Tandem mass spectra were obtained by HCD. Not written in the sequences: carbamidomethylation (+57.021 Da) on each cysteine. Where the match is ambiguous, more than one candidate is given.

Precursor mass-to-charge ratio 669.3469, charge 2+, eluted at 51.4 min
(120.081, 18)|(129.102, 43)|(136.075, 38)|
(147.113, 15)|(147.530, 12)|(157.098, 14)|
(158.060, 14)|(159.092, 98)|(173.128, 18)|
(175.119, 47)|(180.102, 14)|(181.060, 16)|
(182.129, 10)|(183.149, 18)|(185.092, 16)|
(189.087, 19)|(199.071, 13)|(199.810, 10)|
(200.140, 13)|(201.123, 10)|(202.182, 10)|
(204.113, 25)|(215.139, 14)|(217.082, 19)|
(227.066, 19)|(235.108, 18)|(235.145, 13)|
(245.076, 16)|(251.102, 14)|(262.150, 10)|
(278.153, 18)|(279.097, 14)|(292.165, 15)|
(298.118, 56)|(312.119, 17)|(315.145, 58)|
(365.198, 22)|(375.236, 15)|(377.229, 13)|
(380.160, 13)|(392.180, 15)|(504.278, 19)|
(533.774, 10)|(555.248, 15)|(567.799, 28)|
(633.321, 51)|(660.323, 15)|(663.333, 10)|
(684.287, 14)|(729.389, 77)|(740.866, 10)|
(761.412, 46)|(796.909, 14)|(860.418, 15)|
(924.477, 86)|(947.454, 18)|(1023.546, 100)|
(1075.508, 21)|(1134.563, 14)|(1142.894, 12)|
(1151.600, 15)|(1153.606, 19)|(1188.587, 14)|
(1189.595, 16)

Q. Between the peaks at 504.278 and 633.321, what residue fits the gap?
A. The interval measures 129.043 and matches glutamate (E), residue mass 129.043.

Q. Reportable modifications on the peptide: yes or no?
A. No, none.

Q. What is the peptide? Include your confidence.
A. WQVYKEEISR
Estimated confidence: 99%

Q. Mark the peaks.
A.
175.12  y1
262.15  y2
375.24  y3
504.28  y4
633.32  y5
761.41  y6
924.48  y7
1023.55  y8
1151.60  y9
315.15  b2
298.12  b2-NH3
173.13  IS-CO internal
201.12  IS internal
292.17  YK internal
136.08  immonium Y
159.09  immonium W

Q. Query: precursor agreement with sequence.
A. Expected m/z 669.3461; deviation +1.3 ppm.